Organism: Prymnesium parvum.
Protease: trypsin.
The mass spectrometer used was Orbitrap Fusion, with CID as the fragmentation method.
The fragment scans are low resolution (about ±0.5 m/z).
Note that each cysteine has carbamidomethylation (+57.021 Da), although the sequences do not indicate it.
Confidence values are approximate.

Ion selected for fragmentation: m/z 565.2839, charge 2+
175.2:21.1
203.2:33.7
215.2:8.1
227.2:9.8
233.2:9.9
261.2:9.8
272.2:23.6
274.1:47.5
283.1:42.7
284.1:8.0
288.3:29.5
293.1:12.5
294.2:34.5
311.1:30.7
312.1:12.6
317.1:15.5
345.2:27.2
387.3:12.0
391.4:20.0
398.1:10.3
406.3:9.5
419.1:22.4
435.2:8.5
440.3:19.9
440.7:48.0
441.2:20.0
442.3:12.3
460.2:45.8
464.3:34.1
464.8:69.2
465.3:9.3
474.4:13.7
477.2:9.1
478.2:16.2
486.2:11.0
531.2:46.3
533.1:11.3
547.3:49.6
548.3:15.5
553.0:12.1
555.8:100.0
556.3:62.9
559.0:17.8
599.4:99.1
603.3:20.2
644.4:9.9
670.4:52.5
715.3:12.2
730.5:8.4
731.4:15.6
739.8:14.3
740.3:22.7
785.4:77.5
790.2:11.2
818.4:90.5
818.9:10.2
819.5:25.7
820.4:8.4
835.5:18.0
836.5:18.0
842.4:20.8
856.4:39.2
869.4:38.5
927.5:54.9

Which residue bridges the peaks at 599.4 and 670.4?
The step is 71.0; alanine (A) has residue mass 71.0 and matches it.

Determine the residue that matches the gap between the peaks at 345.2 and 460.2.
The observed gap, 115.0, agrees with the residue mass of aspartate (D), 115.0.

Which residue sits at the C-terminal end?
Arginine [R].

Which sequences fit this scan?
MAAADAPDVLR
Probability: 0.99
Competing matches: -

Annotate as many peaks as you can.
  175.2 y1 or a2
  203.2 b2
  274.1 b3
  288.3 y2
  317.1 a4
  345.2 b4
  387.3 y3
  460.2 b5
  464.3 y9(2+)
  531.2 b6
  556.3 parent-H2O(2+)
  599.4 y5
  670.4 y6
  715.3 a8
  785.4 y7
  842.4 b9
  856.4 y8
  927.5 y9

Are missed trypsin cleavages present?
No site was missed.